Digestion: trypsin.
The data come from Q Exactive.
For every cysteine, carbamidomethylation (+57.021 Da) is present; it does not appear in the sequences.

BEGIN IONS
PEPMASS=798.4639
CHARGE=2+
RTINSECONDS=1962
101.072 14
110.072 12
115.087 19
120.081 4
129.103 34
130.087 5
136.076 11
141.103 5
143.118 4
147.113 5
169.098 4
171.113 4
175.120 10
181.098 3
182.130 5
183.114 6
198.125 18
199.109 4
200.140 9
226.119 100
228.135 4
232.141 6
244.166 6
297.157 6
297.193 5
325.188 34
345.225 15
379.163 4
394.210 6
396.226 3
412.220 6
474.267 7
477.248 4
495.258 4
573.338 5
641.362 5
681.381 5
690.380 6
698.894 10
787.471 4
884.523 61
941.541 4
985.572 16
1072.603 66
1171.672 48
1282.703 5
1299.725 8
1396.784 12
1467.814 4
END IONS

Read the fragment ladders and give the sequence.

The precursor m/z of 798.4639 at charge 2+ translates to a neutral mass of 1594.913 Da.

From a start of water plus a proton (19.018), the y ions read from the C-terminal end:
y1 175.120: +156.102 = R
y2 232.141: +57.021 = G
y3 345.225: +113.084 = L/I
y4 474.267: +129.042 = E
y5 573.338: +99.071 = V
y7 787.471: +214.133 = a gap that may be L/I + T (this step gives no order)
y8 884.523: +97.052 = P
y9 985.572: +101.049 = T
y10 1072.603: +87.031 = S
y11 1171.672: +99.069 = V
y12 1299.725: +128.053 = Q
y13 1396.784: +97.059 = P
y14 1467.814: +71.030 = A
Last y ion to whole peptide (MH+): 128.11 = K

b ladder as read from the N-terminus, with a proton (1.007) as the base:
b2 200.140: +199.133 = a gap that may be A + K (this step gives no order)
b3 297.193: +97.053 = P

Together the steps give KAPQVSTP{214.133}VELGR, with each open stretch written as its mass. Mass does not tell L from I, so L stands for either.

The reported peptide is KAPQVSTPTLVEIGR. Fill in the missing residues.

214.133 Da is TL, whose residues add up to 214.132.
Its calculated mass is 1594.904 Da, and the precursor gives 1594.913.

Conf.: confident, 99%
Marked peaks: {"imm Q": 101.072, "internal AP-CO": 141.103, "internal IG-CO": 143.118, "internal AP": 169.098, "internal IG": 171.113, "y1": 175.120, "internal TP-H2O": 181.098, "b2-H2O": 182.130, "b2-NH3": 183.114, "internal PQ-CO": 198.125, "internal TP": 199.109, "b2": 200.140, "internal PQ": 226.119, "internal QV": 228.135, "y2": 232.141, "internal APQ": 297.157, "b3": 297.193, "internal PQV": 325.188, "y3": 345.225, "b8-H2O^2": 396.226, "internal PQVS": 412.220, "y4": 474.267, "y5": 573.338, "y12-H2O^2": 641.362, "y13-NH3^2": 690.380, "y13^2": 698.894, "y7": 787.471, "y8": 884.523, "y9": 985.572, "y10": 1072.603, "y11": 1171.672, "y12-NH3": 1282.703, "y12": 1299.725, "y13": 1396.784, "y14": 1467.814}